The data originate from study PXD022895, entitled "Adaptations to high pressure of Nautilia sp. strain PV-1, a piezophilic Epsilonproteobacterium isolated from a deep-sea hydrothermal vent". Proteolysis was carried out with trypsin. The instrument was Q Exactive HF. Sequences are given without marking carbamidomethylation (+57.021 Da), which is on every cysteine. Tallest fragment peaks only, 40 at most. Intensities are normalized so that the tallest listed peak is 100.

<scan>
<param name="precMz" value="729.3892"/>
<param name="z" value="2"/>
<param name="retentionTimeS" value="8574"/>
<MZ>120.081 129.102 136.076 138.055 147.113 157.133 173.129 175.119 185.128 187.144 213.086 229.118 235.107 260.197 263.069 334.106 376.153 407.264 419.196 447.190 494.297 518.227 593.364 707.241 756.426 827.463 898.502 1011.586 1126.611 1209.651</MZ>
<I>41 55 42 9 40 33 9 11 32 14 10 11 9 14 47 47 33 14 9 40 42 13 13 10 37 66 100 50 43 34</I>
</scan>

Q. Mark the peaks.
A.
m/z 147.113: y1
m/z 260.197: y2
m/z 407.264: y3
m/z 494.297: y4
m/z 593.364: y5
m/z 756.426: y6
m/z 827.463: y7
m/z 898.502: y8
m/z 1011.586: y9
m/z 1126.611: y10
m/z 185.128: b2
m/z 447.190: b4
m/z 129.102: y1-H2O
m/z 1209.651: y11-CH4SO
m/z 157.133: a2
m/z 419.196: a4
m/z 229.118: int(DL)
m/z 235.107: int(AY)
m/z 263.069: int(M(+15.99)D)
m/z 334.106: int(AM(+15.99)D)
m/z 376.153: int(M(+15.99)DL)
m/z 120.081: F immonium
m/z 136.076: Y immonium

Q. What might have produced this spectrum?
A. IAM(+15.99)DLAAYVSFLK
How sure: very high, 99%

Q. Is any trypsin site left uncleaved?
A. None present.

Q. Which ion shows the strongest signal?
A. Ion: y8. m/z: 898.502. Corresponds to the last 8 residues (AAYVSFLK), charge 1+.

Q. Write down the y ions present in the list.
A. y1, y2, y3, y4, y5, y6, y7, y8, y9 and y10.

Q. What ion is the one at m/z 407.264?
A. The signal at m/z 407.264 is annotated y3: the last 3 residues (FLK), charge 1+.